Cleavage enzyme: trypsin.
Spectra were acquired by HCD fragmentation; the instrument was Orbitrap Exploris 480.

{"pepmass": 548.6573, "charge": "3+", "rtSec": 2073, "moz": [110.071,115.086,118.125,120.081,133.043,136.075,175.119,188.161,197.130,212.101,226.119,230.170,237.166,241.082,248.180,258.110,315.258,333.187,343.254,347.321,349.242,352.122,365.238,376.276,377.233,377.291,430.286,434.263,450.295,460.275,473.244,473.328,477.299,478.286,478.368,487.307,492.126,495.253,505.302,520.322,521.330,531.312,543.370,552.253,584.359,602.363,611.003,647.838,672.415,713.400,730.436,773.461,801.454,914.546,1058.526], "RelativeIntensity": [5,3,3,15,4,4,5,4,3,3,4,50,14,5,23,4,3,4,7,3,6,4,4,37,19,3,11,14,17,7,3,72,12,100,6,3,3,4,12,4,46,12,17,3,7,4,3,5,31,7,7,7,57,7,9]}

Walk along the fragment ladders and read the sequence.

Neutral mass 1642.950 Da (precursor m/z 548.6573, 3+).

y-ion series, C-terminus onward, starting at 19.018 (water plus a proton):
y1 376.276: +357.258 = K(+229.16)
y2 473.328: +97.052 = P
y4 730.436: +257.108 = maybe A + W, or E + Q; order not shown
Taking the last y ion from MH+ leaves 913.52 = a stretch of undetermined residues

b series read N-terminus first; origin at a proton (1.007):
b1 343.254: +342.247 = L/I with the terminal +229.16
b2 430.286: +87.032 = S
b3 543.370: +113.084 = L/I
b4 672.415: +129.045 = E
b5 801.454: +129.039 = E
b6 914.546: +113.092 = L/I

Together the steps give (tmt)-LSLEEL<gap 257.108>PK(tmt), with each open stretch written as its mass. L = Leu or Ile.

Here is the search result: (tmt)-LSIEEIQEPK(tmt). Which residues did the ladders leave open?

QE accounts for the 257.108 gap (calc. 257.101).
Calculated mass 1642.955 Da; observed 1642.950 Da.

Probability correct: 99%
Peaks accounted for: 473.328 (y2); 801.454 (b5); 230.170 (whole tag); 376.276 (y1); 672.415 (b4); 543.370 (b3); 237.166 (y2(2+)); 430.286 (b2); 914.546 (b6); 584.359 (y3-H2O); 713.400 (y4-NH3); 343.254 (b1); 730.436 (y4); 773.461 (a5); 315.258 (a1)